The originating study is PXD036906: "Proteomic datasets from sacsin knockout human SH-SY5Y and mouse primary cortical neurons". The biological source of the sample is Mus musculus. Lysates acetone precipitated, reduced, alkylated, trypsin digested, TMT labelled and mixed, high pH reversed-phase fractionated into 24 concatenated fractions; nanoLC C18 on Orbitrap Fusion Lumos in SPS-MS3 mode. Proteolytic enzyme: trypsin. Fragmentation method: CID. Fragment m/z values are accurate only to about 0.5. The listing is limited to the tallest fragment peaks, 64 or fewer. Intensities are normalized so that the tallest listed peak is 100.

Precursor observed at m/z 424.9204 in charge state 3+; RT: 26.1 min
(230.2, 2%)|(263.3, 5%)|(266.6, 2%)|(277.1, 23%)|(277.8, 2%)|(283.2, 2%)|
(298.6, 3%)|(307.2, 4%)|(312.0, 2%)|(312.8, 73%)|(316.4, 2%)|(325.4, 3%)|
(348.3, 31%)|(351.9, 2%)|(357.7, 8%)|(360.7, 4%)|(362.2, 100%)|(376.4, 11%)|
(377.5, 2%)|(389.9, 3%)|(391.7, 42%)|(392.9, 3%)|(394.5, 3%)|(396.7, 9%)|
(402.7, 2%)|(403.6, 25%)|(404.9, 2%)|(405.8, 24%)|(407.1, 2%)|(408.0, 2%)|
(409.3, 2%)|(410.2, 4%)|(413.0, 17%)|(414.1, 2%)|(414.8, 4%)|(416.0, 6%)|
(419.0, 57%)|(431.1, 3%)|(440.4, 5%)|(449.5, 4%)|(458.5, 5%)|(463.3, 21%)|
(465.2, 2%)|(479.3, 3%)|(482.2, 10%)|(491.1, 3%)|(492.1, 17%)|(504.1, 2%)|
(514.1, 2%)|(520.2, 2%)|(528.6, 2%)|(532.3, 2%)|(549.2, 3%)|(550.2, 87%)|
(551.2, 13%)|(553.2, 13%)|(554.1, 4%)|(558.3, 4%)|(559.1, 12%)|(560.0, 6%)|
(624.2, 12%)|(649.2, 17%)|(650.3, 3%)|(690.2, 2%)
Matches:
* (+229.16)-WHAVSSK(+229.16) [0.99]
Elemental formula: C53[13C]8H95N13[15N]2O14 | Calculated monoisotopic mass: 1271.7392 Da | Precursor error: +0.1 ppm | Intensity explained: 63% | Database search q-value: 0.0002 | From protein: Microtubule-actin cross-linking factor 1, isoforms 6/7 (Macf1, Q69ZZ9) | Location: 2342-2348 | Organism: Mus musculus | Measured neutral mass: 1271.739 Da | Residues whose order the peaks leave open: none
Assignments:
(230.2, 2%) (?)|(263.3, 5%) (?)|(266.6, 2%) (?)|(277.1, 23%) (b2²⁺)|(277.8, 2%) (?)|(283.2, 2%) (?)|
(298.6, 3%) (?)|(307.2, 4%) (?)|(312.0, 2%) (?)|(312.8, 73%) (b3²⁺)|(316.4, 2%) (?)|(325.4, 3%) (?)|
(348.3, 31%) (?)|(351.9, 2%) (?)|(357.7, 8%) (?)|(360.7, 4%) (?)|(362.2, 100%) (b4²⁺)|(376.4, 11%) (y1)|
(377.5, 2%) (y1 iso1)|(389.9, 3%) (?)|(391.7, 42%) (?)|(392.9, 3%) (?)|(394.5, 3%) (?)|(396.7, 9%) (b5-H2O²⁺)|
(402.7, 2%) (?)|(403.6, 25%) (?)|(404.9, 2%) (?)|(405.8, 24%) (b5²⁺)|(407.1, 2%) (?)|(408.0, 2%) (?)|
(409.3, 2%) (?)|(410.2, 4%) (?)|(413.0, 17%) (?)|(414.1, 2%) (?)|(414.8, 4%) (?)|(416.0, 6%) (b1)|
(419.0, 57%) (precursor-H2O³⁺)|(431.1, 3%) (?)|(440.4, 5%) (?)|(449.5, 4%) (?)|(458.5, 5%) (?)|(463.3, 21%) (y2)|
(465.2, 2%) (?)|(479.3, 3%) (?)|(482.2, 10%) (?)|(491.1, 3%) (?)|(492.1, 17%) (?)|(504.1, 2%) (?)|
(514.1, 2%) (?)|(520.2, 2%) (?)|(528.6, 2%) (?)|(532.3, 2%) (?)|(549.2, 3%) (?)|(550.2, 87%) (y3)|
(551.2, 13%) (y3 iso1)|(553.2, 13%) (b2)|(554.1, 4%) (b2 iso1)|(558.3, 4%) (?)|(559.1, 12%) (?)|(560.0, 6%) (?)|
(624.2, 12%) (b3)|(649.2, 17%) (y4)|(650.3, 3%) (y4 iso1)|(690.2, 2%) (?)